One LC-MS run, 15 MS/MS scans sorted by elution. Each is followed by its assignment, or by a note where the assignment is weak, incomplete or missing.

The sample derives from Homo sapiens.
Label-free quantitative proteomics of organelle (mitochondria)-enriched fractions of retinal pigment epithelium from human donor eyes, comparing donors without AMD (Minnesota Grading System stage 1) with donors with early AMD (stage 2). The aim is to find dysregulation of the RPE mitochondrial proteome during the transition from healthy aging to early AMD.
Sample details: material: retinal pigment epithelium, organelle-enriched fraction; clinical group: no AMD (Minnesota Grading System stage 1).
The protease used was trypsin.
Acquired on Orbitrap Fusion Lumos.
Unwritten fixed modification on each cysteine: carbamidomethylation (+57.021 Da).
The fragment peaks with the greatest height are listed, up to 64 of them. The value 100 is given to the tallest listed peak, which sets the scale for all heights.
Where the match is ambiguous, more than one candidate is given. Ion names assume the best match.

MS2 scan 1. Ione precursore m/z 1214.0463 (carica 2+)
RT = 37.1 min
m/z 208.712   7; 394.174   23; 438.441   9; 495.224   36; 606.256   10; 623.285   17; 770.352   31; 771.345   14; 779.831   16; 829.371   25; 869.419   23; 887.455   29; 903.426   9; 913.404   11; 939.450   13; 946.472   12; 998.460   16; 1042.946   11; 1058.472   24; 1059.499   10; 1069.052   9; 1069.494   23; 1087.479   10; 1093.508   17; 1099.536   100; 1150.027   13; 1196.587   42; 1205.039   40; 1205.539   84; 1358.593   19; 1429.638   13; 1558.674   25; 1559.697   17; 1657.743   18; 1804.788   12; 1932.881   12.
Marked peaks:
394.174 y3
495.224 y4
623.285 y5
770.352 y6
869.419 y7
998.460 y8
1069.494 y9
913.404 y15^2
1058.472 b9
1358.593 b11
1429.638 b12
1558.674 b13
779.831 b13^2
1657.743 b14
829.371 b14^2
1804.788 b15
1932.881 b16
606.256 y5-NH3
1205.039 precursor-H2O^2
1205.539 precursor-NH3^2
Interpretation: ELTEEQGRDYHAEVFQTCSK, high, 90%
Chemical formula: C102H155N29O38S

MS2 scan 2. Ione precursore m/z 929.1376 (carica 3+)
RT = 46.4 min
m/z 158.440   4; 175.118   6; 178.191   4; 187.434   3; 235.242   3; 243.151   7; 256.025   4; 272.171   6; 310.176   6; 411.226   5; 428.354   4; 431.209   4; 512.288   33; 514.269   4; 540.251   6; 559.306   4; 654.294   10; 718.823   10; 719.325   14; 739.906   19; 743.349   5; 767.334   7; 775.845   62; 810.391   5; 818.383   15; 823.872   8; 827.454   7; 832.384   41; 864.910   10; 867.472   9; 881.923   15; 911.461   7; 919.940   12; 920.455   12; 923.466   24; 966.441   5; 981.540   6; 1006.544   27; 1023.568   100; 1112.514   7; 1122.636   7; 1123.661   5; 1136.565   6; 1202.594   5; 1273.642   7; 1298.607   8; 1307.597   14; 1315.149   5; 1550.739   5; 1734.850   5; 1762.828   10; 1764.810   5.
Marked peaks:
175.118 y1
272.171 y2
243.151 y4^2
827.454 y8
1023.568 y10
512.288 y10^2
1122.636 y11
739.906 y14^2
1136.565 y21^2
514.269 b4
540.251 b9^2
1307.597 b11
654.294 b11^2
718.823 b12^2
775.845 b13^2
832.384 b14^2
1762.828 b15
881.923 b15^2
1006.544 y10-NH3
818.383 b7-H2O
767.334 b13-NH3^2
823.872 b14-NH3^2
1734.850 a15
923.466 precursor-NH3^3
719.325 b12^2+i
Interpretation: VREEHQGENLDENLVPVAAAEGRPR, high, 90%
Chemical formula: C116H189N39O41

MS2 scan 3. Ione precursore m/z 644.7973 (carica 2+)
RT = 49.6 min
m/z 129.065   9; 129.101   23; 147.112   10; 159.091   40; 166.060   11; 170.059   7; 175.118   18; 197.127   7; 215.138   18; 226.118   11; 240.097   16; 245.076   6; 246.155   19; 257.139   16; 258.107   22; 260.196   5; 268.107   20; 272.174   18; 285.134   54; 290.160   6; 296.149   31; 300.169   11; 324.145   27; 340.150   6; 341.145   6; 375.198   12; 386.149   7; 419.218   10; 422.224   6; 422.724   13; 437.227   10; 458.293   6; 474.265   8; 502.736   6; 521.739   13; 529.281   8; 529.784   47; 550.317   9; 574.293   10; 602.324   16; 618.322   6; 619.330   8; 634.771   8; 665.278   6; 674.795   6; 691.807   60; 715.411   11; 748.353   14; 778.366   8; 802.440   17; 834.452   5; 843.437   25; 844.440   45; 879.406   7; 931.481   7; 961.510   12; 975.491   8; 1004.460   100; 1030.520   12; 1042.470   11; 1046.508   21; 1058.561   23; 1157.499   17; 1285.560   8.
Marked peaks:
175.118 y1
665.278 y5
778.366 y6
1004.460 y8
502.736 y8^2
285.134 b2
257.139 a2
159.091 imm(W)
Interpretation: FHPELWCSGR, high, 90%
Chemical formula: C58H81N17O15S

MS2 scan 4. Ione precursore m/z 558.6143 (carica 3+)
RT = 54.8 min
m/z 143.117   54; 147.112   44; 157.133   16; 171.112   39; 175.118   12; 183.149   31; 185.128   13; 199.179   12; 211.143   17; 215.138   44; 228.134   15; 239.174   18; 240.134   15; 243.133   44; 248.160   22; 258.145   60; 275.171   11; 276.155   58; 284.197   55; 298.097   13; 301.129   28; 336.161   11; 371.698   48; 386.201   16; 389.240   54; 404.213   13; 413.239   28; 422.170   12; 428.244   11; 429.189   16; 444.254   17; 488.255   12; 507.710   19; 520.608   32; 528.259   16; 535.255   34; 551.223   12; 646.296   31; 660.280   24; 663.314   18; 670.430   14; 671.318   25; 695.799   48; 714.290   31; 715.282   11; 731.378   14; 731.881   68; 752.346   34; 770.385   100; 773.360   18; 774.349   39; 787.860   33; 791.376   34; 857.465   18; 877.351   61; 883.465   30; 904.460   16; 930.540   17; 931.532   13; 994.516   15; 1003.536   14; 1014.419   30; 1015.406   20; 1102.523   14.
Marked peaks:
147.112 y1
275.171 y2
404.213 y3
535.255 y4
663.314 y5
791.376 y6
904.460 y7
1003.536 y8
243.133 b2
671.318 b5
336.161 b5^2
770.385 b6
883.465 b7
258.145 y2-NH3
386.201 y3-H2O
646.296 y5-NH3
773.360 y6-H2O
774.349 y6-NH3
994.516 b8-NH3
215.138 a2
429.189 int. YHQ
528.259 int. YHQV
Interpretation: LEYHQVIQQMEQK, very high, 99%
Chemical formula: C73H116N20O23S

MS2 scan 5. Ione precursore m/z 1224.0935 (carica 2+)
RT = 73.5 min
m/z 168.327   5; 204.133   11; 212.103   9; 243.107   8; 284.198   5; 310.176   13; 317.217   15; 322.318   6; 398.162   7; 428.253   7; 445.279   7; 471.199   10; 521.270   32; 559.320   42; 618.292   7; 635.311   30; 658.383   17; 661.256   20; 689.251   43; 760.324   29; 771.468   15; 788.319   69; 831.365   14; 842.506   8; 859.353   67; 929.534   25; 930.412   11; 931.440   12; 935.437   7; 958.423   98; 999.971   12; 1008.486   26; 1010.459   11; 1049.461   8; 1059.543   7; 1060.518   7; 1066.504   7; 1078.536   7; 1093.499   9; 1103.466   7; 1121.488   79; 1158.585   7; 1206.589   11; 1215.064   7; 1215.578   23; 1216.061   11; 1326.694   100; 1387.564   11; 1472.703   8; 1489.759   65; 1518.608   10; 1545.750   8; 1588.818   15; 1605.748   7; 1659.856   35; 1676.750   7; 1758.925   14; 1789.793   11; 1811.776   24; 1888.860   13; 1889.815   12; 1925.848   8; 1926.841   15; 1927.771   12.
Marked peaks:
204.133 y2
317.217 y3
445.279 y4
559.320 y5
658.383 y6
771.468 y7
842.506 y8
929.534 y9
1326.694 y13
1489.759 y14
1588.818 y15
1659.856 y16
1758.925 y17
689.251 b6
788.319 b7
859.353 b8
958.423 b9
1121.488 b10
1789.793 b17
1888.860 b18
428.253 y4-NH3
1103.466 b10-H2O
661.256 a6
760.324 a7
1215.578 precursor-NH3^2
243.107 int. NQ
398.162 int. PAND
Interpretation: YESGDHVAVYPANDSALVNQLGK, very high, 99%
Chemical formula: C107H163N29O37

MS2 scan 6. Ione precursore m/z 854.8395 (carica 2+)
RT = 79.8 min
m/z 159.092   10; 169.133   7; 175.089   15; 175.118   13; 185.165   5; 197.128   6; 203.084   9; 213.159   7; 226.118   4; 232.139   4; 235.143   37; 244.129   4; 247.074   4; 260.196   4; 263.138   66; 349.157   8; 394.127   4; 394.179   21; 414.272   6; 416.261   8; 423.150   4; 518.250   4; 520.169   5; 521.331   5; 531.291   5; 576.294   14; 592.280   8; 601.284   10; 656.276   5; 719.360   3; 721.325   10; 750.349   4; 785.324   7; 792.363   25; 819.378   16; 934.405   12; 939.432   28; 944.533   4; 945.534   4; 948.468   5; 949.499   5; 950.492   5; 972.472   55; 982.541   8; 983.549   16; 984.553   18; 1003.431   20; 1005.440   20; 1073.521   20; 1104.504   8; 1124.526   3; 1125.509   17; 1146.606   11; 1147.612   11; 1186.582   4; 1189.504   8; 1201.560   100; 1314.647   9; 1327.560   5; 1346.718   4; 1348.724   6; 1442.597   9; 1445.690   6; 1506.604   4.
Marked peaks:
175.118 y1
232.139 y2
656.276 y5
785.324 y6
1003.431 y8
1189.504 y9
203.084 b2
520.169 b5
592.280 y5-CH4SO
721.325 y6-CH4SO
792.363 y7-CH4SO
939.432 y8-CH4SO
1125.509 y9-CH4SO
1327.560 y11-CH4SO
1442.597 y12-CH4SO
175.089 a2
159.092 imm(W)
Interpretation: AMDSDWFAENYM[+15.9949]GR, high, 90%
Chemical formula: C73H101N19O25S2
Probably co-isolated: YVMLPVADQDQCIR (2+), giving b2 263.138, b3 394.179, y6 819.378, y7 934.405, y8 1005.440, y9 1104.504, y10 1201.560, y11 1314.647, y12 1445.690

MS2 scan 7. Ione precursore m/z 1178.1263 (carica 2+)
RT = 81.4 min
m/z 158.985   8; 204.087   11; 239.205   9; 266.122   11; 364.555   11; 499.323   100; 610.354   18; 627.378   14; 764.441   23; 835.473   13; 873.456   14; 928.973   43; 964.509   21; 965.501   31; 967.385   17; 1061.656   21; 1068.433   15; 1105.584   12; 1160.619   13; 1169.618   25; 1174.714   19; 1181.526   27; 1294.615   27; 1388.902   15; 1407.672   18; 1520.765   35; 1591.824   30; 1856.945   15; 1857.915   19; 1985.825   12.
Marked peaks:
499.323 y5
627.378 y6
764.441 y7
835.473 y8
1061.656 y10
1174.714 y11
967.385 b9
1068.433 b10
1181.526 b11
1294.615 b12
1407.672 b13
1520.765 b14
1591.824 b15
1856.945 b17
928.973 b17^2
610.354 y6-NH3
1169.618 precursor-NH3^2
Interpretation: ALEGCSPDHTIILLAHQPLAAK, high, 90%
Chemical formula: C104H171N29O31S

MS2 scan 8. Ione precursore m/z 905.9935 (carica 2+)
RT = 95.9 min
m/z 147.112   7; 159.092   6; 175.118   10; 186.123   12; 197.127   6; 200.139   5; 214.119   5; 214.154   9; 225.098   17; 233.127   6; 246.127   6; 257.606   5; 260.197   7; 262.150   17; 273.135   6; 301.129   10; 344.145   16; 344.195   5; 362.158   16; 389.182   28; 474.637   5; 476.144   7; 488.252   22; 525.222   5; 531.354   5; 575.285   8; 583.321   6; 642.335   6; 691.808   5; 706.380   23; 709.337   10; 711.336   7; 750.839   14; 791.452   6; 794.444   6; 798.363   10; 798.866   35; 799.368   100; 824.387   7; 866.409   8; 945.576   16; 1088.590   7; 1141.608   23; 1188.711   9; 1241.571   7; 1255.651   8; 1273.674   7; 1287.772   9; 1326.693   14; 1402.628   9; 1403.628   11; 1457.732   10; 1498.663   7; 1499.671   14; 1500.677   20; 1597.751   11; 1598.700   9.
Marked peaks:
147.112 y1
260.197 y2
531.354 y5
945.576 y9
225.098 b2
362.158 b3
525.222 b4
866.409 b7
344.145 b3-H2O
Interpretation: SHHYVLEPVFASALLK, high, 90%
Chemical formula: C86H131N21O22

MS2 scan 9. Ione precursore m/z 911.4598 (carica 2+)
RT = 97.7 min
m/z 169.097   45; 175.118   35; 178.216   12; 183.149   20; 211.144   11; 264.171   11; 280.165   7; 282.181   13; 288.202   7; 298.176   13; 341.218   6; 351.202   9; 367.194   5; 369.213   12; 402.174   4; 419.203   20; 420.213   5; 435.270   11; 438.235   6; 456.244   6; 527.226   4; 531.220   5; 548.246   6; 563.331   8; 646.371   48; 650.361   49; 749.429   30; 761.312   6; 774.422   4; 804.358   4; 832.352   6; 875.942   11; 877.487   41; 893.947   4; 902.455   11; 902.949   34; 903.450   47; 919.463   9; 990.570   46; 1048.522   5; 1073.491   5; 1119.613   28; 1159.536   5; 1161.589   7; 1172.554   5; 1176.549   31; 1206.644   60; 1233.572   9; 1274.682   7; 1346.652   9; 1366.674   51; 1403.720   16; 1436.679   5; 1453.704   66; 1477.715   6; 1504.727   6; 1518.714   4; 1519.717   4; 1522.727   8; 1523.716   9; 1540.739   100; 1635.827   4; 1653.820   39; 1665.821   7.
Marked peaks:
175.118 y1
288.202 y2
435.270 y3
563.331 y4
650.361 y5
749.429 y6
877.487 y7
990.570 y8
1119.613 y9
1206.644 y10
1366.674 y11
1453.704 y12
1540.739 y13
1653.820 y14
875.942 y15^2
169.097 b2
282.181 b3
369.213 b4
456.244 b5
832.352 b8
1073.491 b10
1172.554 b11
1436.679 y12-NH3
1522.727 y13-H2O
1523.716 y13-NH3
264.171 b3-H2O
351.202 b4-H2O
438.235 b5-H2O
341.218 a4
804.358 a8
902.455 precursor-H2O^2
902.949 precursor-NH3^2
183.149 int. PL-CO
211.144 int. PL
280.165 int. PLS-H2O
298.176 int. PLS
903.450 precursor-NH3^2+i
Interpretation: APLSSCSELQVSQFIR, very high, 99%
Chemical formula: C78H128N22O26S

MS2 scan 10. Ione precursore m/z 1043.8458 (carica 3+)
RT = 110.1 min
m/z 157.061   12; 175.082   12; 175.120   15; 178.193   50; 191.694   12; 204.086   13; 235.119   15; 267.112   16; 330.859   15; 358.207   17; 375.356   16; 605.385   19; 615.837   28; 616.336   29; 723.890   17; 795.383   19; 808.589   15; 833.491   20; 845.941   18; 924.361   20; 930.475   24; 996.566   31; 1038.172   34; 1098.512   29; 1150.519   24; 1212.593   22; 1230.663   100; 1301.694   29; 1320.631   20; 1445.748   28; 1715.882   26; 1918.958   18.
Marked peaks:
175.120 y1
605.385 y5
833.491 y7
996.566 y8
1230.663 y10
615.837 y10^2
1301.694 y11
1445.748 y13
845.941 y16^2
1918.958 y18
795.383 b7
1038.172 precursor-NH3^3
235.119 int. PH
616.336 y10^2+i
Interpretation: LLDHGCVESSILDSSAGSAPHYEVFVALR, high, 90%
Chemical formula: C137H213N37O45S

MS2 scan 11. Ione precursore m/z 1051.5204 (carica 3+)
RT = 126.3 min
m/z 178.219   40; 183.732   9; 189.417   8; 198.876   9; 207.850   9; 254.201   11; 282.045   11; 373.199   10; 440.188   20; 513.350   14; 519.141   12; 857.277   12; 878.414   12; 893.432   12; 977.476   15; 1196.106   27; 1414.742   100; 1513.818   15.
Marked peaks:
1414.742 y13
1513.818 y14
1196.106 y22^2
Interpretation: TGITEEMPVGTAWEHVPGLQACQLALSTR, low, 60%

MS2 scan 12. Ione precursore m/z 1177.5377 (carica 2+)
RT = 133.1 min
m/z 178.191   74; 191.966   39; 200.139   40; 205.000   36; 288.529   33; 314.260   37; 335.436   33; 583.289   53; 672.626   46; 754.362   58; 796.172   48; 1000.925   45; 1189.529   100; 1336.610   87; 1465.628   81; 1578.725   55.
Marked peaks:
583.289 y5
754.362 y7
1189.529 y11
1336.610 y12
1465.628 y13
1578.725 y14
200.139 a2
Interpretation: NISANEFLEFGSYQGNMFGTK, high, 90%
Chemical formula: C105H152N26O34S

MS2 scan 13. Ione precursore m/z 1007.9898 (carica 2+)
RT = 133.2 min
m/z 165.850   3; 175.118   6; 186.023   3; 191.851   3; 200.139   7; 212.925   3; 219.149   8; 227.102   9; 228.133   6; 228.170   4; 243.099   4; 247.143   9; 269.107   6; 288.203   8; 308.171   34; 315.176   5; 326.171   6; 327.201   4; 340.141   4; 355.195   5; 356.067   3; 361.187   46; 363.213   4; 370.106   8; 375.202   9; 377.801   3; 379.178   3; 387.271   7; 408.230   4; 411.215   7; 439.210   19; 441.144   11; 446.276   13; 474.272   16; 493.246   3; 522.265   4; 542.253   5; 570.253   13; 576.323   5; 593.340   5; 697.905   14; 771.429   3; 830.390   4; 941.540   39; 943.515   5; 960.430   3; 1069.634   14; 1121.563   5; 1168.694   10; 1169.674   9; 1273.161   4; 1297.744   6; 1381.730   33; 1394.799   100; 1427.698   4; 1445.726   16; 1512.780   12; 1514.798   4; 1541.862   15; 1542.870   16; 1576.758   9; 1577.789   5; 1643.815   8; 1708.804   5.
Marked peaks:
175.118 y1
379.178 y3
1445.726 y13
1576.758 y14
308.171 b3
439.210 b4
570.253 b5
1121.563 b10
315.176 y3-CH4SO
1381.730 y13-CH4SO
1427.698 y13-H2O
1643.815 y15-CH4SO
411.215 a4
542.253 a5
Interpretation: VAHMMPDILLALTDDM[+15.9949]GR, high, 90%
Chemical formula: C85H143N23O27S3

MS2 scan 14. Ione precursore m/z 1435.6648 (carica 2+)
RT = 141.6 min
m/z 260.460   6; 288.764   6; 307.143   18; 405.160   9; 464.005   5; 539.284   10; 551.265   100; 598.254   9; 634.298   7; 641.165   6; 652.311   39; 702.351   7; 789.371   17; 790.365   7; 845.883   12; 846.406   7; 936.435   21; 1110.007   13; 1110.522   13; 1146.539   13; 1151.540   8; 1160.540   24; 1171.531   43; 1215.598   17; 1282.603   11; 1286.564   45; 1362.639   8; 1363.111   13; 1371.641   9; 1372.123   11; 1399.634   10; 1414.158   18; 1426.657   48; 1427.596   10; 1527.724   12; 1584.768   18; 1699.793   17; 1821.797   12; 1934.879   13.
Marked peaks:
307.143 y2
551.265 y4
652.311 y5
789.371 y6
936.435 y7
1584.768 y12
1699.793 y13
598.254 b6
1171.531 b11
1286.564 b12
1399.634 b13
1527.724 b14
845.883 b15^2
1821.797 b16
1934.879 b17
1110.007 b19^2
1160.540 b20^2
1282.603 b22^2
1362.639 b23^2
634.298 y5-H2O
1371.641 y23-NH3^2
1151.540 b20-H2O^2
1426.657 precursor-H2O^2
405.160 int. PFC
Interpretation: [-17.0265]-QAGSDRPFTLDDLQYMIFHTPFCK, very high, 99%
Chemical formula: C130H188N32O38S2

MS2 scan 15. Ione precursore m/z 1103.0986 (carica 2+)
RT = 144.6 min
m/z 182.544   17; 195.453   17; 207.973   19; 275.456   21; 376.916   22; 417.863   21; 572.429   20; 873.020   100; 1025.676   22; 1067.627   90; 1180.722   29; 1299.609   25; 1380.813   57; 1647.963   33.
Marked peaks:
1067.627 y9
1180.722 y10
1380.813 y12
1647.963 y15
873.020 y16^2
Interpretation: VDDMPPGISLLPDNILQVLR, high, 90%
Chemical formula: C98H165N25O30S